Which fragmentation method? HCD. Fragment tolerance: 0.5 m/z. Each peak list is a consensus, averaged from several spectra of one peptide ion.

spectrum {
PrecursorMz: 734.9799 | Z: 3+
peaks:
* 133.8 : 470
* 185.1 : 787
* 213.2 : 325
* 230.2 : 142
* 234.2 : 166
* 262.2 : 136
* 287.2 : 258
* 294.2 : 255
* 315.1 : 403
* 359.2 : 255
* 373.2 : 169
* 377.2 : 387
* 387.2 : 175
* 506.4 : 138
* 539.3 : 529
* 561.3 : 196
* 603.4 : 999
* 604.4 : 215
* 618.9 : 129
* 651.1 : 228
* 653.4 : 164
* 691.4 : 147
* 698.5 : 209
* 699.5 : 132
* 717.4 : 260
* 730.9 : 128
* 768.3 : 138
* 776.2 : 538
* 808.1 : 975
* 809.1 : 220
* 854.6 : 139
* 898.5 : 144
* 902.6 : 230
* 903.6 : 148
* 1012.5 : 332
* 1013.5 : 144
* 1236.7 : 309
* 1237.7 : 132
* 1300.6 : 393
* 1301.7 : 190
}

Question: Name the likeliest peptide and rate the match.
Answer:
#1 LVC(+57.02)TDPGC(+57.02)PDAYHNPPDM(+15.99)K (high, 99%)

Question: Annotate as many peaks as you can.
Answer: a2 = 185.1, b2 = 213.2, y2 = 294.2, y6(2+) = 359.2, b3 = 373.2, y4 = 506.4, y14(3+) = 539.3, a5 = 561.3, y5 = 603.4, y5 13C = 604.4, y11(2+) = 651.1, y6 = 717.4, y12(2+) = 730.9, y14(2+) = 808.1, y7 = 854.6, y11 = 1300.6, y11 13C = 1301.7

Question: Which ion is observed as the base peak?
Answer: At m/z 603.4 the ion is y5, which denotes the last 5 residues (PPDMK), charge 1+.